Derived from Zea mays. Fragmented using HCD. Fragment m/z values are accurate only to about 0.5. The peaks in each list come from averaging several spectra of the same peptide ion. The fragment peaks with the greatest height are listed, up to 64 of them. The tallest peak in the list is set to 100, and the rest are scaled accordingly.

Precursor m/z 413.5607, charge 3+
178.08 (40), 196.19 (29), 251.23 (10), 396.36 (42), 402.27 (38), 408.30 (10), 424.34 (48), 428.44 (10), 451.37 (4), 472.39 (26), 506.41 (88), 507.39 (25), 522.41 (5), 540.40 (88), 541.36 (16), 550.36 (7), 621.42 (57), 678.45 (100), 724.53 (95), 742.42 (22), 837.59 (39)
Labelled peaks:
724.53: y(6)+
540.40: y(4)+
837.59: y(7)+
402.27: b(3)+
541.36: y(4)+ 13C
522.41: y(4)-H2O+
Sequence: LC[Carbamidomethyl]QIALDIHR (0.90)
Modifications: carbamidomethylation on C2 | Explained intensity: 35% | Backbone bonds with an ion: 3 of 9 | Stretches of unproven order: L1-Q3, A5-L6, D7-R10